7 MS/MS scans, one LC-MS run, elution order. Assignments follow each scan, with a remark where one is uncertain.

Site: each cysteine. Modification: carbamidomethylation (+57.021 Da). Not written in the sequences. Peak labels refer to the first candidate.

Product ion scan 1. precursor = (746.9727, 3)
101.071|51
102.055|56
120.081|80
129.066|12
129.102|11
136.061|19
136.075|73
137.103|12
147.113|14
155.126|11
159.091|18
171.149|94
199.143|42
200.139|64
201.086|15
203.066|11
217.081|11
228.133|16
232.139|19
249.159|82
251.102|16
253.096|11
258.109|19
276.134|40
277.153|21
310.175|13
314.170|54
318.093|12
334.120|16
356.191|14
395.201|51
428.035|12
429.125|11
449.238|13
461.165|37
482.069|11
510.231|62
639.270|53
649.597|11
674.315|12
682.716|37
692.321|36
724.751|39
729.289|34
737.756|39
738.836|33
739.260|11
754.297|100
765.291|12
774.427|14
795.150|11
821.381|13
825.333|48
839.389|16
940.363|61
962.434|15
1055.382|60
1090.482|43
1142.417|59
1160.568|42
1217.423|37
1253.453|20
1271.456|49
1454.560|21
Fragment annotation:
754.297  y6
171.149  a2
120.081  imm F
136.075  imm Y
510.231  y4
940.363  y8
1055.382  y9
1142.417  y10
102.055  imm E
314.170  b3
639.270  y5
101.071  imm Q
395.201  y3
1271.456  y11
825.333  y7
199.143  b2
276.134  internal QF
692.321  b6
1253.453  y11-H2O
258.109  internal QE
232.139  y2
251.102  internal YS
839.389  b7
821.381  b7-H2O
318.093  internal SDD
674.315  b6-H2O
217.081  internal ES
203.066  internal SD
Best candidate: VVDYSQFQESDDADEDYGR via the M+1 peak
Probability: 90%
PTMs: none
Molecular formula: C94H132N24O40
Organism: Homo sapiens
Precursor neutral mass: 2237.896 Da (M+1 peak)
Order taken from the database: Y4-Q6, G18-R19

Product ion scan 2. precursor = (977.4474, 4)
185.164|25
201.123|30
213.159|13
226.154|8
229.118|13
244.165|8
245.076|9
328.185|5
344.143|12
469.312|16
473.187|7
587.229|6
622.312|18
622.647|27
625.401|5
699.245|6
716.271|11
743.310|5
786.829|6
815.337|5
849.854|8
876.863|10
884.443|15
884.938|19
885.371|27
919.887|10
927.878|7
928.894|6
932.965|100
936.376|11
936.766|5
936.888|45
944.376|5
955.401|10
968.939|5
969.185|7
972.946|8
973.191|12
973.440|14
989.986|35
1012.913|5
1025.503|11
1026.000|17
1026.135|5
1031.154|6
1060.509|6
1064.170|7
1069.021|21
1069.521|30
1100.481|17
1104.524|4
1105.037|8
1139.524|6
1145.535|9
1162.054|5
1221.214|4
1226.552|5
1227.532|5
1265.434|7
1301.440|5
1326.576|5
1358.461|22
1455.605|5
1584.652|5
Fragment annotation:
932.965  y18 2+
989.986  y19 2+
201.123  a2
1069.521  y21 2+ iso1
885.371  b15 2+
622.647  y18 3+ iso1
1069.021  y21 2+
884.938  y17 2+ iso1
622.312  y18 3+
1100.481  b9
1026.000  y20 2+ iso1
469.312  y4
884.443  y17 2+
973.440  p-NH3 4+ iso2
229.118  b2
344.143  b3
973.191  p-NH3 4+ iso1
1025.503  y20 2+
716.271  b6
955.401  b17-H2O 2+
919.887  b16-H2O 2+
876.863  b15-NH3 2+
245.076  internal DE
226.154  y2-H2O
244.165  y2
972.946  p-NH3 4+
849.854  b14 2+
473.187  b4
1064.170  y30 3+
587.229  b5
928.894  b16 2+
699.245  b6-NH3
1060.509  y21-NH3 2+
1031.154  y29 3+
1012.913  b18-NH3 2+
944.376  b8
1455.605  b12
1584.652  b13
815.337  b7
1226.552  y34 3+
1326.576  b11
625.401  y6
Best candidate: DLDENEVERPEEENASANPPSGIEDETAENGVPKPK via the M+1 peak
Probability: 60%
Other possibilities: DLDENEVERPEEENASAN[Deamidated]PPSGIEDETAENGVPKPK - 25%
Organism: Homo sapiens
Precursor neutral mass: 3905.760 Da (M+1 peak)

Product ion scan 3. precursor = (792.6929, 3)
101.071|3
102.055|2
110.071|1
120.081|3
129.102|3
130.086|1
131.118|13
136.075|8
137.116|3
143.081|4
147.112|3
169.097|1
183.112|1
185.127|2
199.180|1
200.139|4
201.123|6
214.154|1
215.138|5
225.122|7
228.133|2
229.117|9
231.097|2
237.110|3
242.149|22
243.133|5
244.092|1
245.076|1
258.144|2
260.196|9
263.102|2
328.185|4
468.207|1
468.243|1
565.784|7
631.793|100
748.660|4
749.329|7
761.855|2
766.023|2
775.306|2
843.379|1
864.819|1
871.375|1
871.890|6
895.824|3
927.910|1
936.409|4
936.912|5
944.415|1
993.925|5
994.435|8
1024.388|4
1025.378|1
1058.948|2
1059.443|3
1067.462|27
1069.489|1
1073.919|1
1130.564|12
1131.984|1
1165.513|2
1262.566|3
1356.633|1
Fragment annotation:
1067.462  y18 2+
242.149  b2
1130.564  y10
260.196  y2
136.075  imm Y
994.435  y17 2+ iso1
225.122  b2-NH3
565.784  y10 2+
871.890  y15 2+
936.912  y16 2+ iso1
993.925  y17 2+
936.409  y16 2+
129.102  y1-H2O
147.112  y1
120.081  imm F
101.071  imm Q
1059.443  y18-NH3 2+ iso1
102.055  imm E
761.855  y13 2+
1058.948  y18-NH3 2+
843.379  y14 2+
927.910  y16-NH3 2+
214.154  a2
130.086  y1-NH3
Best candidate: IQFDEGYDNYPGQEKTDDLK via the M+1 peak
Probability: 90%
PTMs: none
Molecular formula: C104H151N25O39
Organism: Homo sapiens
Precursor neutral mass: 2375.057 Da (M+1 peak)
Order taken from the database: I1-Q2, D8-Y10, P11-D18

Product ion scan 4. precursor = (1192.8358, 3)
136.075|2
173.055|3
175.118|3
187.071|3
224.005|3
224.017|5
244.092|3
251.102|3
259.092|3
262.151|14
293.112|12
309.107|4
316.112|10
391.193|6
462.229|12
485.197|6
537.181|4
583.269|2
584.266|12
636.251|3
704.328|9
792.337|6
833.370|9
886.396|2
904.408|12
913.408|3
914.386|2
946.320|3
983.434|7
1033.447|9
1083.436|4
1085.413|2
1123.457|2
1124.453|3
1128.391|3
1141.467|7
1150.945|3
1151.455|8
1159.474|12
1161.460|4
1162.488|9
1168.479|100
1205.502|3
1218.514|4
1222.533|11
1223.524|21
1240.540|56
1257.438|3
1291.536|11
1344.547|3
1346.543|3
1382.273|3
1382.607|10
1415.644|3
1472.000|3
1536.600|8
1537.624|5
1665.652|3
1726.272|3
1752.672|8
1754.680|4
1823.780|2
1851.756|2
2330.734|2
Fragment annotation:
1168.479  y21 2+
1240.540  b13
1223.524  b13-NH3
262.151  y2
904.408  y8
1159.474  y21-H2O 2+
462.229  y4
584.266  internal PSGNEV
1222.533  b13-H2O
1291.536  y11
833.370  y7
1162.488  y10
1033.447  y9
704.328  y6
1752.672  y15
1536.600  y13
1141.467  b12
391.193  y3
485.197  internal PSGNE
1537.624  y30-H2O 2+
244.092  internal NE
187.071  internal DA
175.118  y1
173.055  internal GD
1124.453  b12-NH3
1665.652  y14
259.092  internal EE
1851.756  y16
1823.780  b19
583.269  b5
1123.457  b12-H2O
886.396  y8-H2O
Best candidate: QEPEVNGGSGDAVPSGNEVSENMEEEAENQAESR via the M+1 peak
Probability: 90%
PTMs: none
Molecular formula: C140H219N43O65S
Organism: Homo sapiens
Precursor neutral mass: 3575.486 Da (M+1 peak)
Order taken from the database: Q1-V5, N6-A12, P14-E18, N22-M23, N29-Q30

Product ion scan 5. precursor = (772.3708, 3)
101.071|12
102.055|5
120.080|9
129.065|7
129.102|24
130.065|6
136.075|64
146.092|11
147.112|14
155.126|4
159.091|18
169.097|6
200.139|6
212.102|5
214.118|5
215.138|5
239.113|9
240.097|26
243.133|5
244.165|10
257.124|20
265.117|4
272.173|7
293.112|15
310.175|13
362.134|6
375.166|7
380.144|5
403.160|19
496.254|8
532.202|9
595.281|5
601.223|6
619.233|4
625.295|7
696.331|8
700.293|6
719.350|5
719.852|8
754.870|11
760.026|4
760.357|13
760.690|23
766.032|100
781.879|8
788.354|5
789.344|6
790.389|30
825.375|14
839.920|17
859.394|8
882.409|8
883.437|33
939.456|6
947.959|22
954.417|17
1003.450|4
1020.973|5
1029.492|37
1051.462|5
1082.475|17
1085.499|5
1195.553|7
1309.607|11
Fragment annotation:
766.032  p-H2O 3+
136.075  imm Y
1029.492  y17 2+
883.437  y15 2+
790.389  y13 2+
240.097  b2-NH3
129.102  y1-H2O
947.959  y16 2+
257.124  b2
403.160  b3-NH3
159.091  imm W
839.920  y14 2+
1082.475  y8
954.417  y7
293.112  internal YE
147.112  y1
825.375  y6
310.175  y2
101.071  a1
1309.607  y10
754.870  y12 2+
239.113  b2-H2O
532.202  b4-NH3
719.852  y11 2+ iso1
496.254  y3
781.879  y13-NH3 2+
859.394  b8-H2O
625.295  y4
1195.553  y9
362.134  internal YES-H2O
789.344  b7-NH3
200.139  internal AK
719.350  y11 2+
380.144  internal YES
1020.973  y17-NH3 2+
102.055  imm E
788.354  b7-H2O
619.233  b5-NH3
265.117  internal YE-CO
Best candidate: QQYESVAAKNLQEAEEWYK via the M+1 peak
Probability: 90%
PTMs: none
Molecular formula: C103H152N26O35
Organism: Homo sapiens
Precursor neutral mass: 2314.091 Da (M+1 peak)
Order taken from the database: A14-E15

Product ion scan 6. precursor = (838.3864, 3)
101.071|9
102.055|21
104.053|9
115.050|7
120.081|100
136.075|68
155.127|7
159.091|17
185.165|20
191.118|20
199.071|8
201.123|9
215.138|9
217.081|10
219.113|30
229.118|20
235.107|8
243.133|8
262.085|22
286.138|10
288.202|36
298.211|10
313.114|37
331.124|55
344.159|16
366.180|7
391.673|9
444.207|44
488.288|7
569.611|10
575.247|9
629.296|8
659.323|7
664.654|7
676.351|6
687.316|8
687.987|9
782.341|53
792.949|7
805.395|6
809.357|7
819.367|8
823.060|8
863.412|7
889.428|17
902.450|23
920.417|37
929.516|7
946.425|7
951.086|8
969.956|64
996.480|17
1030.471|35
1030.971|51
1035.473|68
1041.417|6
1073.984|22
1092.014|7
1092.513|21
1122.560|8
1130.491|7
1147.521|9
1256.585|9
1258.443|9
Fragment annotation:
1035.473  y18 2+
969.956  y17 2+
331.124  b3
444.207  b4
313.114  b3-H2O
920.417  y16 2+
288.202  y2
902.450  y8
102.055  imm E
101.071  imm Q
575.247  b5
1147.521  y20-H2O 2+
104.053  imm M
1092.014  y19 2+
115.050  b1
676.351  y12 2+
805.395  y7
Best candidate: [Carbamyl]-ASEIMVDDEELAQHPATTEDIR
Probability: 90%
PTMs: carbamylation on the N-terminus
Molecular formula: C103H165N29O42S
Organism: Homo sapiens
Precursor neutral mass: 2512.137 Da
Order taken from the database: S2-E3, D7-E10, L11-H14, A16-D20, I21-R22

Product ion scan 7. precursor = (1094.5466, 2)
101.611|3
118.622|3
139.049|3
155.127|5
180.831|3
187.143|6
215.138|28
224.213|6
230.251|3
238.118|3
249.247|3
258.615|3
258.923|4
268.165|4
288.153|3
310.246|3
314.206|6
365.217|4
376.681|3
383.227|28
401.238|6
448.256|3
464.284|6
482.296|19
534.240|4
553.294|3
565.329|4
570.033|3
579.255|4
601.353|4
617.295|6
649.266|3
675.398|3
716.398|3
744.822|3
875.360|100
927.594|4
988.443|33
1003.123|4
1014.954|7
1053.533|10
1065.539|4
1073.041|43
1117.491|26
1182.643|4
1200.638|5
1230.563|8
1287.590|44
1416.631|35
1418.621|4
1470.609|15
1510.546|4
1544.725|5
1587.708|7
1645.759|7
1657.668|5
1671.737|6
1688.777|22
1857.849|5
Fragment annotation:
875.360  y7
1287.590  y11
1416.631  y12
988.443  y8
383.227  b4-H2O
215.138  b2
1117.491  y9
1688.777  y14
482.296  b5-H2O
1230.563  y10
187.143  a2
401.238  b4
314.206  b3
1857.849  y16-NH3
1200.638  b11
601.353  b6
534.240  y4
649.266  y5
288.153  internal SVT
Best candidate: TLVSVTK[Carbamyl]EGLELPEDEEEK
Probability: 99%
PTMs: carbamylation on K7
Molecular formula: C93H154N22O38
Organism: Homo sapiens
Precursor neutral mass: 2187.079 Da
Order taken from the database: T1-L2, P13-E14, E16-K19

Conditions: The sample material stems from Homo sapiens. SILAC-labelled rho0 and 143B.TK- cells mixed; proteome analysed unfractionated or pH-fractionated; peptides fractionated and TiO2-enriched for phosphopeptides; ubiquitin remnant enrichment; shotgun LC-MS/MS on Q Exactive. Experimental condition: material: cells; strain: 143B.TK- and its rho0 derivative (mixed); method: SILAC labelling, Q Exactive; silac mix: rho0 cells versus parental 143B.TK- cells; fraction: pH 3. Cleavage enzyme: trypsin. Fragmentation was done with HCD.